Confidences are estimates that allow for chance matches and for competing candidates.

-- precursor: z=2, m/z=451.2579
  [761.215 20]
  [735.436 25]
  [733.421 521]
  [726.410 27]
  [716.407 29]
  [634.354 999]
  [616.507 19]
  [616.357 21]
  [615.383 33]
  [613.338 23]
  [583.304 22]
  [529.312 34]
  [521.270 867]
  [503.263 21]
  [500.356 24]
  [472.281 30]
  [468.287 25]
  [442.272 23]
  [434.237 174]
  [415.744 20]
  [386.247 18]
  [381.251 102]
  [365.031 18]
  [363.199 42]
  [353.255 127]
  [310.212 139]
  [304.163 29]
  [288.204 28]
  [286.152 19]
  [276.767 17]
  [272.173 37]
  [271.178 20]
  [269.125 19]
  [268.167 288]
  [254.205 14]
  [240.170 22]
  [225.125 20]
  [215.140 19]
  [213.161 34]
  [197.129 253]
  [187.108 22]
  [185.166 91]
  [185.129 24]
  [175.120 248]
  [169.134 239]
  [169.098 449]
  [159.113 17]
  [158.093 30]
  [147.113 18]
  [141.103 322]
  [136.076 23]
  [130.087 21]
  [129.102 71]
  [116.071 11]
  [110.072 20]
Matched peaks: 175.120 = y1, 363.199 = y3, 434.237 = y4, 521.270 = y5, 634.354 = y6, 733.421 = y7, 415.744 = y8++, 169.098 = b2, 268.167 = b3, 381.251 = b4, 468.287 = b5, 158.093 = y1-NH3, 503.263 = y5-H2O, 141.103 = a2, 240.170 = a3, 353.255 = a4, 169.134 = int(PV-CO), 185.166 = int(VL-CO), 197.129 = int(PV), 213.161 = int(VL), 310.212 = int(PVL)
Likeliest peptide: APVLSATSR
Estimated probability: 0.99
Molecular formula: C38H68N12O13; Calculated monoisotopic mass: 900.5029 Da; Stretches of unproven order: T7-S8

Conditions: organism=Homo sapiens. For these spectra the fragmentation method was HCD.